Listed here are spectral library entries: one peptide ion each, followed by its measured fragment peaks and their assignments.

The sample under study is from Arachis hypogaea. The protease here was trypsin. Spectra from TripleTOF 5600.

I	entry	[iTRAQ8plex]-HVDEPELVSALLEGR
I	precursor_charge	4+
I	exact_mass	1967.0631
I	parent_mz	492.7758
# peak_mz|norm. int.|Ion
110.0671|0.357|
145.0949|0.261|
158.0887|0.381|
175.1135|0.498|
199.1077|0.297|
201.1776|0.451|
215.1380|0.286|
219.1845|0.441|
227.0986|0.602|
232.1357|0.548|
243.1306|0.264|
305.2065|0.307|
305.2114|0.593|intact tag
323.2271|0.260|
361.1813|0.521|y3
393.2048|0.315|b4++
404.2689|0.500|
404.2901|0.260|
414.2700|0.379|a1
442.2566|0.261|
442.2667|0.854|b1
451.3155|0.547|
474.2518|0.260|
474.2715|1.000|y4
504.2772|0.325|
506.2796|0.406|
506.3007|0.427|
562.3500|0.432|
656.3599|0.498|
656.3720|0.379|b3
658.3860|0.283|y6
745.4183|0.860|y7
785.3745|0.331|
785.4194|0.858|b4
875.4870|0.354|
882.4539|0.567|b5
983.5115|0.358|a6
1011.4899|0.766|
1011.5151|0.284|b6
1124.5902|0.496|b7
Confidence in the match: high, 99%

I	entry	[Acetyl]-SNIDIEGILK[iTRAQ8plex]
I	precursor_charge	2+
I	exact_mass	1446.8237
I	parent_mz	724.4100
# peak_mz|norm. int.|Ion
112.0377|0.164|
136.0739|0.229|
141.0942|0.187|
143.1014|0.151|
145.1034|0.139|
159.0903|0.176|
160.0853|0.127|
162.0915|0.219|
163.1090|0.128|
191.1211|0.127|
201.1802|0.350|
219.1942|0.387|
226.0821|0.503|b2-H2O
228.1336|0.127|NI internal
244.0924|0.502|b2
255.0840|0.193|
259.0931|0.200|
305.2107|0.217|
312.1538|0.125|
329.1855|0.490|a3
343.1590|0.152|
357.1808|0.666|b3
418.2972|0.211|
451.3202|1.000|y1
455.1823|0.157|b4-NH3
472.2017|0.439|b4
472.2270|0.153|
546.3528|0.183|
564.3979|0.897|y2
564.4185|0.166|
585.2742|0.151|
617.3944|0.315|
734.4985|0.267|y4
734.5247|0.437|
845.5526|0.126|y5-H2O
863.5530|0.309|y5
863.5748|0.171|
976.6534|0.178|y6
1091.6649|0.140|y7
1447.8160|0.177|
Confidence in the match: high, 99%